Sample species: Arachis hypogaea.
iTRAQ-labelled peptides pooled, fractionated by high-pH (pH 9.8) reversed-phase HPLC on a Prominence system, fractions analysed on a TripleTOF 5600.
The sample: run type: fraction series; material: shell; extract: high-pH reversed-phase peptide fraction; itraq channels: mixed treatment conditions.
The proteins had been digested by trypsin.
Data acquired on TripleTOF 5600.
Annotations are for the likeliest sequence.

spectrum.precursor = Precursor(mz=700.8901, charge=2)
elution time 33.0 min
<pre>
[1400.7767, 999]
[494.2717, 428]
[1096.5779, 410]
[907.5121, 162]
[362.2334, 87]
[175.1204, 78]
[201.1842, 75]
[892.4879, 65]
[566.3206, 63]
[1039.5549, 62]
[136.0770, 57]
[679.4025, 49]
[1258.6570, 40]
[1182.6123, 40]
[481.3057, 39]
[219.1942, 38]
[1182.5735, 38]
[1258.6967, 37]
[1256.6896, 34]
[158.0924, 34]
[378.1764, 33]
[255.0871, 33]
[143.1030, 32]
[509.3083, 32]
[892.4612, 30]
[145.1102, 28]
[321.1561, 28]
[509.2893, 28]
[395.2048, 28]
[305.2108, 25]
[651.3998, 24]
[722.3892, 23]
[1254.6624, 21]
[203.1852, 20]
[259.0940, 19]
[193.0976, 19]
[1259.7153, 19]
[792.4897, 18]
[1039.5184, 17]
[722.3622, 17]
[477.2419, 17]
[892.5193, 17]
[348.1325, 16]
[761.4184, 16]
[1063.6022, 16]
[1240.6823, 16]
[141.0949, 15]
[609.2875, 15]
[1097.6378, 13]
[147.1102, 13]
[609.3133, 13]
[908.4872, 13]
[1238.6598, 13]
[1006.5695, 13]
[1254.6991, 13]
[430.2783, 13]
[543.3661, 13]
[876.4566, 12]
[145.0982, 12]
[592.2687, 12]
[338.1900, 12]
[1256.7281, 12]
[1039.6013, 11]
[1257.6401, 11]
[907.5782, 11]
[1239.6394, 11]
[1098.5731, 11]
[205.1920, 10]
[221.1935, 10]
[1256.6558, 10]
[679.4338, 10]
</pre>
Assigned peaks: 175.1204 is y1 +R, 395.2048 is y3 +GY, 494.2717 is y4 +V, 609.2875 is y5 +D, 722.3892 is y6 +L, 892.4879 is y8 +GI, 1039.5549 is y9 +F, 362.2334 is b1 +(+304.21)-G, 509.3083 is b2 +F, 566.3206 is b3 +G, 679.4025 is b4 +I, 792.4897 is b5 +L, 907.5121 is b6 +D, 1006.5695 is b7 +V, 1063.6022 is b8 +G, 158.0924 is y1-NH3, 321.1561 is y2-NH3, 378.1764 is y3-NH3, 477.2419 is y4-NH3, 592.2687 is y5-NH3, 481.3057 is a2, 1400.7767 is precursor, 136.0770 is immonium Y, 305.2108 is intact tag
Peptide candidates: {"(+304.21)-GFGILDVGYR": "99%"}
Modified residues: an iTRAQ 8-plex tag on the N-terminus
Molecular formula: C58[13C]7H101N16[15N]O17
Calculated monoisotopic mass: 1399.7767 Da
Share of listed intensity explained: 64%
Backbone bonds with an ion: 9 of 9
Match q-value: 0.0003
Neutral mass: 1399.766 Da
Order not shown by the fragments: none